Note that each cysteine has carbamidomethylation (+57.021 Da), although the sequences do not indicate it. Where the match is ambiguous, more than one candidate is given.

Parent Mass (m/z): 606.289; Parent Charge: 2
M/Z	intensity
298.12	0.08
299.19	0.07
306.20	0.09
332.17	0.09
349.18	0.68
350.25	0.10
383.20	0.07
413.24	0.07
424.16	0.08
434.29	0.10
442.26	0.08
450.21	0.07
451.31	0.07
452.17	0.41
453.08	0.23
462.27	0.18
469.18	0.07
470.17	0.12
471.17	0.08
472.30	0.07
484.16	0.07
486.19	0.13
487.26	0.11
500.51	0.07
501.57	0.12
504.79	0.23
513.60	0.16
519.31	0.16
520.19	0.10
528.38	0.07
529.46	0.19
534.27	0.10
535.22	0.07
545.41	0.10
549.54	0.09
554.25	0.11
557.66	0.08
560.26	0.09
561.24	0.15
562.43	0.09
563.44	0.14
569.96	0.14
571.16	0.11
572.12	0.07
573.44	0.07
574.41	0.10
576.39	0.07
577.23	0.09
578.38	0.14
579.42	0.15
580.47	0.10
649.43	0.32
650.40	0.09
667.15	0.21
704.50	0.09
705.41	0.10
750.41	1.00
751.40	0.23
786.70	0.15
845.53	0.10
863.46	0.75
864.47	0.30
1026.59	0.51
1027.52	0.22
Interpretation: NAYLTDEVMR
P(correct): 0.99
Other possibilities: none
Modifications: none
Elemental formula: C51H82N14O18S
Cleavages seen: 7 of 9
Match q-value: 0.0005
Observed mass: 1210.563 Da
Interpreted peaks: 306.20: y2, 332.17: b3-NH3, 349.18: b3, 350.25: b3 isotope, 434.29: a4, 462.27: b4, 534.27: y4, 545.41: b5-H2O, 549.54: y9++, 563.44: b5, 649.43: y5, 650.40: y5 isotope, 750.41: y6, 751.40: y6 isotope, 863.46: y7, 864.47: y7 isotope, 1026.59: y8, 1027.52: y8 isotope

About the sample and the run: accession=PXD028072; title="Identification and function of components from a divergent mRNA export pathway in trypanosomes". The sample was obtained from Trypanosoma cruzi Dm28c. The sample: strain: Dm28c; genotype: wild type. Protease: trypsin. Instrument of acquisition: LTQ Orbitrap XL ETD. Expect fragment mass errors of up to 0.5 m/z.